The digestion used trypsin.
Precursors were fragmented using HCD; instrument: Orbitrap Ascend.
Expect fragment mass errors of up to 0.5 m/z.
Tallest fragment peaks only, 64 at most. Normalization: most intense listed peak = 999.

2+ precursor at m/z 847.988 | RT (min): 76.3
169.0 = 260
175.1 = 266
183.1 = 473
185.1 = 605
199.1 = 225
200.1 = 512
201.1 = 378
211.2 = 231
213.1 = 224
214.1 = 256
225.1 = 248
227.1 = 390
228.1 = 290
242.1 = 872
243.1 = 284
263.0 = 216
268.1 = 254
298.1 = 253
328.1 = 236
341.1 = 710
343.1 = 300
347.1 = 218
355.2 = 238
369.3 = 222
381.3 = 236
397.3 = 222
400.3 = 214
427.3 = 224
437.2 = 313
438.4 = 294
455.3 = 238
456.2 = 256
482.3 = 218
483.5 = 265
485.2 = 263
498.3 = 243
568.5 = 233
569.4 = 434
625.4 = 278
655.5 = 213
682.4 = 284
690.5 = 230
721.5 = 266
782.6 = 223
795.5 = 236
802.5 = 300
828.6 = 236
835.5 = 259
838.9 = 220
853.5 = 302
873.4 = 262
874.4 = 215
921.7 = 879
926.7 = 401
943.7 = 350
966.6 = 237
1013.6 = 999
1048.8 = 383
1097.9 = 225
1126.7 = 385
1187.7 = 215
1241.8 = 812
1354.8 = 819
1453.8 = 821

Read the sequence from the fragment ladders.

Precursor record: m/z 847.988 | charge 2+ | neutral mass 1693.961 Da.

Reading the y ions from the C-terminus, with water plus a proton (19.018) as the start:
y? 185.1: +166.1 = a gap of unknown composition
y? 298.1: +113.0 = L/I
y? 369.3: +71.2 = A
y? 498.3: +129.0 = E
y? 795.5: +297.2 = maybe C(+57.02) + H; order not shown
y? 926.7: +131.2 = M
y? 1013.6: +86.9 = S
y? 1126.7: +113.1 = L/I
y? 1241.8: +115.1 = D
y? 1354.8: +113.0 = L/I
y? 1453.8: +99.0 = V
The gap from the last y ion to the whole peptide (MH+) is 241.2, which corresponds to maybe K/Q + L/I; order not shown

With a proton (1.007) as the starting point, the b ladder from the N-terminus reads:
b2 242.1: +241.1 = maybe K/Q + L/I; order not shown
b3 341.1: +99.0 = V

So far the sequence reads <241.1>VLDLSM<297.2>EAL<166.1>, with masses in place of the unread parts. Each L may be isoleucine.

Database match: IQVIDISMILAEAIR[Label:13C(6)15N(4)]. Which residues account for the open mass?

241.1: IQ, 241.143 by calculation
297.2: ILA, 297.205 by calculation
166.1: R[Label:13C(6)15N(4)], 166.109 by calculation
Peptide mass: 1693.968 Da (calculated).

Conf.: 99%
What each peak is: 1013.6 -> y9, 242.1 -> b2, 1453.8 -> y13, 1354.8 -> y12, 1241.8 -> y11, 341.1 -> b3, 185.1 -> y1, 569.4 -> y5 or b5, 926.7 -> y8, 1126.7 -> y10, 437.2 -> b4-NH3, 682.4 -> y6 or b6, 214.1 -> a2, 298.1 -> y2, 225.1 -> b2-NH3, 498.3 -> y4, 795.5 -> y7, 369.3 -> y3, 838.9 -> parent-H2O^2